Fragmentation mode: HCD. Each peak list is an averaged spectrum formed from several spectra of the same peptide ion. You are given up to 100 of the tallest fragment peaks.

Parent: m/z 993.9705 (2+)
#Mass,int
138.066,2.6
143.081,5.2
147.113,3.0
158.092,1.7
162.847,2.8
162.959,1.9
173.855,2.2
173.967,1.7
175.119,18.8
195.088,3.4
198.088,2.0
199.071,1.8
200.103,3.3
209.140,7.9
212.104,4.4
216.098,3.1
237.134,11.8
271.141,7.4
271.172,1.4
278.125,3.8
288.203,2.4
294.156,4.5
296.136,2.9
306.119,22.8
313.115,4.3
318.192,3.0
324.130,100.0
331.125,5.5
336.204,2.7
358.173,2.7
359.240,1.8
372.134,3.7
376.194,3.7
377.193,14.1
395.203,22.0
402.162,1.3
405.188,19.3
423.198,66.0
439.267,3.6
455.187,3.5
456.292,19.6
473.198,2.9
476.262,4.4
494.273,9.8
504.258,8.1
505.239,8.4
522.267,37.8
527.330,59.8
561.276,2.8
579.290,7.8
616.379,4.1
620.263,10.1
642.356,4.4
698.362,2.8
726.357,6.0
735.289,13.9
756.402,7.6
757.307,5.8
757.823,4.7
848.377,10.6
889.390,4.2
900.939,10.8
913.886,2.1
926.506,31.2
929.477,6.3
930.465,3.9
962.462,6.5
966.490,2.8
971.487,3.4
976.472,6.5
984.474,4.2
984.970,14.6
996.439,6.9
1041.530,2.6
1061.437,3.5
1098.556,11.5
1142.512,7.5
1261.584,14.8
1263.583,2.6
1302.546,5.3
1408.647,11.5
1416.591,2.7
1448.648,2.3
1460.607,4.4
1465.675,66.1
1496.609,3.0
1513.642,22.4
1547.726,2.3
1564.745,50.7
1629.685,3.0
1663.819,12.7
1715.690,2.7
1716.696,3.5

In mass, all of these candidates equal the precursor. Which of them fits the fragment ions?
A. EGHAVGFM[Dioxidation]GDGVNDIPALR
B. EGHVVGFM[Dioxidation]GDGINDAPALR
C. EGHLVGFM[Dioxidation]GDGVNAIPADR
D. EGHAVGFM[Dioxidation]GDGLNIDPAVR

Answer: B, EGHVVGFM[Dioxidation]GDGINDAPALR. Matched b and y ions: 8 for A, 24 for B, 9 for C and 5 for D.

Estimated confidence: 0.99
Explained peaks:
m/z 158.092: y(1)-NH3
m/z 175.119: y(1)
m/z 195.088: internal GH
m/z 209.140: internal HV-CO
m/z 237.134: internal HV
m/z 288.203: y(2)
m/z 294.156: internal GHV
m/z 296.136: a(3)
m/z 306.119: b(3)-H2O
m/z 324.130: b(3)
m/z 336.204: internal HVV
m/z 359.240: y(3)
m/z 395.203: a(4)
m/z 405.188: b(4)-H2O
m/z 423.198: b(4)
m/z 439.267: y(4)-NH3
m/z 456.292: y(4)
m/z 494.273: a(5)
m/z 504.258: b(5)-H2O
m/z 522.267: b(5)
m/z 527.330: y(5)
m/z 561.276: b(6)-H2O
m/z 579.290: b(6)
m/z 642.356: y(6)
m/z 698.362: a(7)
m/z 726.357: b(7)
m/z 756.402: y(7)
m/z 889.390: b(8)
m/z 900.939: y(17) 2+
m/z 926.506: y(9)
m/z 984.970: precursor-H2O 2+
m/z 1041.530: y(10)
m/z 1061.437: b(10)
m/z 1098.556: y(11)
m/z 1261.584: y(12)
m/z 1408.647: y(13)
m/z 1448.648: y(14)-NH3
m/z 1460.607: b(14)
m/z 1465.675: y(14)
m/z 1513.642: b(15)-H2O
m/z 1547.726: y(15)-NH3
m/z 1564.745: y(15)
m/z 1663.819: y(16)